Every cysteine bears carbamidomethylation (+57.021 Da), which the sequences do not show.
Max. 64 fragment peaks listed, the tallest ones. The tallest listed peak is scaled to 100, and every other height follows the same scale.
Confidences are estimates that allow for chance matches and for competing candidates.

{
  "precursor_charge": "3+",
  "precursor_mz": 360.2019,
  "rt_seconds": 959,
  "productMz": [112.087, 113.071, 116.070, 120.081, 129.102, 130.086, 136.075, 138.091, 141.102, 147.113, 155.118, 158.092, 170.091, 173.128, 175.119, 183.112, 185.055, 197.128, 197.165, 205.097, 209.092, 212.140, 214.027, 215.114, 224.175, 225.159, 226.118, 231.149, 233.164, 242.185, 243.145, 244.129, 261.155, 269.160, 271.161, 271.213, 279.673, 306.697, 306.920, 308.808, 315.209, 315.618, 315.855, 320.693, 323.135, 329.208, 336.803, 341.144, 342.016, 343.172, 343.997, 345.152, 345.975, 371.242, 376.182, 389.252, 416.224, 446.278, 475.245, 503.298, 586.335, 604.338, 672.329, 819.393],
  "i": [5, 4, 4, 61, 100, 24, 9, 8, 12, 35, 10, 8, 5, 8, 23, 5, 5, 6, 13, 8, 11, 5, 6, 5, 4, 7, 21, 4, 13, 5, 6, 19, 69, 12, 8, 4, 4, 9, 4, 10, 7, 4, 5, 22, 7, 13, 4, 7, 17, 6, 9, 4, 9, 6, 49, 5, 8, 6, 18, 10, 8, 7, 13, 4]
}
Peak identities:
ion	m/z
y1	147.113
y2	261.155
y3	376.182
y4	475.245
b2	242.185
b3	389.252
b4	446.278
b5	503.298
b6	604.338
y1-H2O	129.102
y1-NH3	130.086
y2-NH3	244.129
y7-H2O	672.329
y8-H2O	819.393
b2-H2O	224.175
b2-NH3	225.159
b3-H2O	371.242
b5-H2O^2+	243.145
b6-H2O	586.335
int. FG	205.097
imm. F	120.081
Match: KLFGGTVDNK
Confidence: 99%
Other possibilities: -
Matched intensity: 56%
Residues the ladder does not order: K1-L2

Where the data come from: Proteolytic enzyme: trypsin. The peptide ions were fragmented by HCD; the mass spectrometer was Q Exactive.